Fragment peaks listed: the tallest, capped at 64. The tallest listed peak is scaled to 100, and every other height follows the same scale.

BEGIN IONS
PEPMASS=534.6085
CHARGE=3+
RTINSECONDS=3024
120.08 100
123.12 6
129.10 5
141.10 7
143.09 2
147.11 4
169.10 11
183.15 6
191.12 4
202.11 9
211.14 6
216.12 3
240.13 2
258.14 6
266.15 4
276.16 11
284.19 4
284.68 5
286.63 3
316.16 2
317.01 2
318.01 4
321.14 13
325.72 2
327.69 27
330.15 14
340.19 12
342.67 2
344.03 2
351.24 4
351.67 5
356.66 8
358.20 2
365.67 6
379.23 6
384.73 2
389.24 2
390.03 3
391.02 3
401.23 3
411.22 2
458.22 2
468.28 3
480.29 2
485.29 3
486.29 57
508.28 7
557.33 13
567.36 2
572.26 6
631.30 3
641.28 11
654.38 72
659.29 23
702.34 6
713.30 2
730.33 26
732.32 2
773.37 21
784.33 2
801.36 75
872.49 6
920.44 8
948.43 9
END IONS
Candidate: [+42.0106]-C[+57.0215]RVNSAAFPAPIEK
Estimated confidence: moderate, 80%
Measured neutral mass: 1600.804 Da
Ion assignments:
120.08: imm F
129.10: y1-H2O+
141.10: internal PA-CO
147.11: y1+
169.10: internal PA
183.15: internal PI-CO
211.14: internal PI
258.14: y2-H2O+
266.15: internal PAP
276.16: y2+
286.63: b4++
321.14: b5-H2O++
327.69: y6++
330.15: b5++
340.19: internal PIE
356.66: b6-H2O++
365.67: b6++
379.23: internal PAPI
389.24: y3+
411.22: internal APIE
458.22: b3+
468.28: y4-H2O+
486.29: y4+
508.28: internal PAPIE
557.33: y5+
572.26: b4+
631.30: a5+
641.28: b5-H2O+
654.38: y6+
659.29: b5+
702.34: a6+
713.30: b6-NH3+
730.33: b6+
773.37: a7+
801.36: b7+
872.49: y8+
920.44: a8+
948.43: b8+

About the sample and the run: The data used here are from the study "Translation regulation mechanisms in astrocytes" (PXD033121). The biological material was derived from Mus musculus. Cleaved with trypsin. Mass spectrometer: Q Exactive HF. Fragmentation method: HCD.